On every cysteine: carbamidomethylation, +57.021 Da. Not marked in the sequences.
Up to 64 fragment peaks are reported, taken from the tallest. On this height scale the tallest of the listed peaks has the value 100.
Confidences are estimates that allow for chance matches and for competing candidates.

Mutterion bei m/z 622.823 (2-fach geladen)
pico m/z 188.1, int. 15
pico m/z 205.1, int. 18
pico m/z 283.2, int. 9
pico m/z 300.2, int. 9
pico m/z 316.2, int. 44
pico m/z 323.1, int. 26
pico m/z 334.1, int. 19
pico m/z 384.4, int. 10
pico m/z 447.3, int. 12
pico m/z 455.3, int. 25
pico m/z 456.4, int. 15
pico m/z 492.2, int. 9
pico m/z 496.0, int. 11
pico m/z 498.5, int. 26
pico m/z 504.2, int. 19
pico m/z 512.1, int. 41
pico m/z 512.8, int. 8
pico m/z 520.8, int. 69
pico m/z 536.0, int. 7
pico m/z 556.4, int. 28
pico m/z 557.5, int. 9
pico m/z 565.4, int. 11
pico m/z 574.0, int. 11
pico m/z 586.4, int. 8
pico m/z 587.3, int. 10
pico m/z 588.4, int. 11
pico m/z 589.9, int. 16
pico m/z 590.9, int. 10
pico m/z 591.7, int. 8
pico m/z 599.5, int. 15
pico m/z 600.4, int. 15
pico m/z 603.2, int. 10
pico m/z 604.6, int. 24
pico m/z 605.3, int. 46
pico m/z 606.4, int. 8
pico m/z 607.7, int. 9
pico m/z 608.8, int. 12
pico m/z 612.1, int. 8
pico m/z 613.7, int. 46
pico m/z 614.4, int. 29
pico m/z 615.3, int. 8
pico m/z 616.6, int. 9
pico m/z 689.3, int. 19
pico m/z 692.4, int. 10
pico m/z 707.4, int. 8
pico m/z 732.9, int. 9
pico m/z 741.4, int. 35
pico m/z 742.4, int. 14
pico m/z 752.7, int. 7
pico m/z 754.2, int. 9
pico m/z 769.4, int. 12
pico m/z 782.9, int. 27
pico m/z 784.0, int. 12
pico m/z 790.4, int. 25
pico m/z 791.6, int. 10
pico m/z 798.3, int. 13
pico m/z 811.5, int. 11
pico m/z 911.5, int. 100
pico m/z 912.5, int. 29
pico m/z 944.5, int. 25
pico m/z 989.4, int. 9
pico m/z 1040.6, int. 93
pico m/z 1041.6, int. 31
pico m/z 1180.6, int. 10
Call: VRQATGQGLEW
Probability correct: 99%
Modifications: none
Calculated mass: 1243.6309 Da
Explained intensity: 53%
Bond coverage: 7 of 10
From protein: Immunoglobulin heavy variable 1-8 (IGHV1-8, P0DP01)
Position in protein: 56-66
Protein's organism: Homo sapiens
Measured neutral mass: 1243.631 Da
Order not shown by the fragments: V1-R2, Q3-A4, G6-Q7
Marked peaks:
ion	m/z
b9	911.5
b10	1040.6
b10 2+	520.8
prec-H2O 2+	613.7
y2-H2O	316.2
b7	741.4
b10 iso1	1041.6
b9 iso1	912.5
b5	556.4
y7	790.4
b4	455.3
y2	334.1
y6	689.3
y4	504.2
y1	205.1
b7 iso1	742.4
b8	798.3
y3	447.3
y7 iso1	791.6
y9	989.4
b5 iso1	557.5

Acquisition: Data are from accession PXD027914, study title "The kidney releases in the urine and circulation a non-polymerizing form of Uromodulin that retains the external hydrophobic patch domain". Sample organism: Homo sapiens. Experimental condition: method: Orbitrap Fusion Lumos, chymotrypsin digest, CID. Cleaved with chymotrypsin. Spectra were acquired by CID fragmentation. MS2 resolution: low (0.5 m/z tolerance).